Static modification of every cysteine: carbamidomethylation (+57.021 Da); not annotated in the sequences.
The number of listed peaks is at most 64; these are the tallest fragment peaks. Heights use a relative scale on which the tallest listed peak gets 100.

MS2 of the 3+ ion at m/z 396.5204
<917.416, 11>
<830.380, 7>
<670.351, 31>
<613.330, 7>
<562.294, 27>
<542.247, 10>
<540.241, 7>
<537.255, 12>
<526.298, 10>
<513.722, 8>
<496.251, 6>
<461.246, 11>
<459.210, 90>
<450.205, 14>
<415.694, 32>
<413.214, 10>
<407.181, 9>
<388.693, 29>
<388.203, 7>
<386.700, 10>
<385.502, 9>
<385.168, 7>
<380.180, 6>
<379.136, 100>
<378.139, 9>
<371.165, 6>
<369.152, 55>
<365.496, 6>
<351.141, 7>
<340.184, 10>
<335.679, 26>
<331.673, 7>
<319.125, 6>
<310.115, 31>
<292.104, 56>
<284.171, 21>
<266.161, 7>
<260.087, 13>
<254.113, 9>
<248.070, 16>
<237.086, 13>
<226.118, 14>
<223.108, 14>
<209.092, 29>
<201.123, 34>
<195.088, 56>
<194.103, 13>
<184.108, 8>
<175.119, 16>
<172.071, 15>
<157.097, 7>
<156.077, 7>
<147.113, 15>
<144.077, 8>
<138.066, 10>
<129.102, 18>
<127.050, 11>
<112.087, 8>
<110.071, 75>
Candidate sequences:
- NGVSCGSLEHK (confidence 50%)
- NGVSCGSIEHK (confidence 50%)
Peak assignments for the leading candidate: {"y1": 147.11, "y2": 284.17, "y3": 413.21, "y4": 526.30, "y5": 613.33, "y6": 670.35, "y6^2": 335.68, "y7": 830.38, "y7^2": 415.69, "y8": 917.42, "y8^2": 459.21, "y10^2": 537.26, "b2": 172.07, "y1-H2O": 129.10, "y2-H2O": 266.16, "y7-NH3^2": 407.18, "y8-H2O^2": 450.21, "b3-NH3": 254.11, "a2": 144.08, "imm H": 110.07}

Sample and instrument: The sample: material: biological traces on historical clothing; extract: SDS-PAGE single band, trypsin digest. Enzyme: trypsin. Data were collected on Orbitrap Astral.